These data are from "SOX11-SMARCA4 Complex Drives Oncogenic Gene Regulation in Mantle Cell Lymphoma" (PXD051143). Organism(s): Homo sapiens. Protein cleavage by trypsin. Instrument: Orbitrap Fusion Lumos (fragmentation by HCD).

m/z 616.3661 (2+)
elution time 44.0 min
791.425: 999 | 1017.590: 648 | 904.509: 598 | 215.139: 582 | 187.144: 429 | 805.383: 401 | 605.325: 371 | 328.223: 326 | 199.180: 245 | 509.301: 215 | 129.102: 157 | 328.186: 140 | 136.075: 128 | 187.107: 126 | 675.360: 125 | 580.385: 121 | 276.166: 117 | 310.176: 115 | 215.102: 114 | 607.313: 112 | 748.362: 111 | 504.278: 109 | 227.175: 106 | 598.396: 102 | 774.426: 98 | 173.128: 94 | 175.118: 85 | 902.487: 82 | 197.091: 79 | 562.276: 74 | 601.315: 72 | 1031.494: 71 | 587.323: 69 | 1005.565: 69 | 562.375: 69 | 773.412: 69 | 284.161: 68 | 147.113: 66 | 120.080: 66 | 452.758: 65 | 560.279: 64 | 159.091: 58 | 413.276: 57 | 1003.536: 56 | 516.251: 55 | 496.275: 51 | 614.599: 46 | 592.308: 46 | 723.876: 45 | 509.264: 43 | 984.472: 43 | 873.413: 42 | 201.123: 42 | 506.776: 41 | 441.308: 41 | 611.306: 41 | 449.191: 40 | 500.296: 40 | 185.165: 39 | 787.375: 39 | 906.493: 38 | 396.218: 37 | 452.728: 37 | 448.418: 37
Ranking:
  TLLIK[Carboxymethyl]TVETR (confidence 75%)
Fragment ions: int. TV-CO = 173.128, y1 = 175.118, a2 = 187.144, int. LL-CO = 199.180, int. TV = 201.123, b2 = 215.139, int. LL = 227.175, y2 = 276.166, b3 = 328.223, y6 2+ = 396.218, int. LIK[Carboxymethyl] = 413.276, b4 = 441.308, y7 2+ = 452.758, y8-H2O 2+ = 500.296, y4 = 504.278, y8 2+ = 509.301, y5 = 605.325, y6-H2O = 773.412, y6 = 791.425, y7 = 904.509, y8 = 1017.590